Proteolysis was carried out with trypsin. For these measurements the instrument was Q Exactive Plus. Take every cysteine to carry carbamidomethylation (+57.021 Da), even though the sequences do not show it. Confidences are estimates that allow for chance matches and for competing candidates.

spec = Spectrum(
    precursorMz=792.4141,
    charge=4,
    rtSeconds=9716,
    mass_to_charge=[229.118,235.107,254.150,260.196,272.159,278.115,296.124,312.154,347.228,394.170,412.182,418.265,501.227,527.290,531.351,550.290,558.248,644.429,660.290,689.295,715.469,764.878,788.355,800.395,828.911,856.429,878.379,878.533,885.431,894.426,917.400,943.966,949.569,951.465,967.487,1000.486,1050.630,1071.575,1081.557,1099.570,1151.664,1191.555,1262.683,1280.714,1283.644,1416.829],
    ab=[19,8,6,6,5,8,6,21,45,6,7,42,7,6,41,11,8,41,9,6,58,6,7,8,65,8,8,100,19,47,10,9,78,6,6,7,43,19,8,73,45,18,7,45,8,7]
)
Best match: DTLKRPDSSVPSSGTAGMVETTAYALLASLK (very high, 99%)
Chemical formula: C136H228N36O48S | Mass error: +1.4 ppm | Bond coverage: 16 of 30 | Residues whose order the peaks leave open: D1-V10, P11-S12, S13-T15, L30-K31
Ions assigned: 260.196 (y2), 347.228 (y3), 418.265 (y4), 531.351 (y5), 644.429 (y6), 715.469 (y7), 878.533 (y8), 949.569 (y9), 1151.664 (y11), 1280.714 (y12), 1099.570 (b10), 550.290 (b10++), 1283.644 (b12), 764.878 (b15++), 800.395 (b16++), 828.911 (b17++), 894.426 (b18++), 943.966 (b19++), 1262.683 (y12-H2O), 312.154 (b3-H2O), 1081.557 (b10-H2O), 885.431 (b18-H2O++), 1071.575 (a10), 229.118 (internal VE), 235.107 (internal AY), 254.150 (internal LAS-H2O), 272.159 (internal LAS), 501.227 (internal PSSGTA)